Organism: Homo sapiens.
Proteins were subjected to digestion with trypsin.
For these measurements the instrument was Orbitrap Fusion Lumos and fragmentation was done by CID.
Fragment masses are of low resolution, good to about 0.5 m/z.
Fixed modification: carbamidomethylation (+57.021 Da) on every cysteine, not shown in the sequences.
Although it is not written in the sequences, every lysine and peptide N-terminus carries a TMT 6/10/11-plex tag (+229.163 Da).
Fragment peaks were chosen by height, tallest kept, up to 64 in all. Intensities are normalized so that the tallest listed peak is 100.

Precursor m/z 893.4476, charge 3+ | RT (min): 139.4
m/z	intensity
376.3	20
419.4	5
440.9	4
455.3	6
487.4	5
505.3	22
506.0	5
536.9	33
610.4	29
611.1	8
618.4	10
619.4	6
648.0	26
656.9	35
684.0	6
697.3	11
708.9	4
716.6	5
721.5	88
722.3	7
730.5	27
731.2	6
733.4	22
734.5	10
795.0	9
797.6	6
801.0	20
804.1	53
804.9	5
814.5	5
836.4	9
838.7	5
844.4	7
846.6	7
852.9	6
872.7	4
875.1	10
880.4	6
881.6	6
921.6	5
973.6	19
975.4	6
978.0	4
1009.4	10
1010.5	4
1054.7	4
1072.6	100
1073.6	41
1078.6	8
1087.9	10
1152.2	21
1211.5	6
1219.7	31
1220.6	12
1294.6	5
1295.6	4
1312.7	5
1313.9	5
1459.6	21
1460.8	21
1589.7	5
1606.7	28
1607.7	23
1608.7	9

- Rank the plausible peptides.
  {"IM(ox)QDFESDTFFPEIDLEK": "99%"}

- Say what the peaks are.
  376.3 -> y1, 505.3 -> y2, 618.4 -> y3, 846.6 -> y5, 1072.6 -> y7, 536.9 -> y7++, 1219.7 -> y8, 610.4 -> y8++, 684.0 -> y9++, 880.4 -> b5, 1009.4 -> b6, 1211.5 -> b8, 1312.7 -> b9, 656.9 -> b9++, 1459.6 -> b10, 730.5 -> b10++, 1606.7 -> b11, 804.1 -> b11++, 1087.9 -> b16++, 1152.2 -> b17++, 487.4 -> y2-H2O, 1054.7 -> y7-H2O, 1294.6 -> b9-H2O, 648.0 -> b9-H2O++, 721.5 -> b10-H2O++, 1589.7 -> b11-NH3, 795.0 -> b11-H2O++, 733.4 -> y4 or b4, 973.6 -> b14++ or y14++, 1078.6 -> b16-H2O++ or b7-H2O, 1010.5 -> b6 13C, 1073.6 -> y7 13C, 1220.6 -> y8 13C, 1460.8 -> b10 13C, 1607.7 -> b11 13C

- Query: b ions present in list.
  b5, b6, b8, b9, b10, b11, b16 and b17.

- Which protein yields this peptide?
  Dihydrofolate reductase (DHFR, P00374), residues 139 to 156.

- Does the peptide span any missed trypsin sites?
  There are none.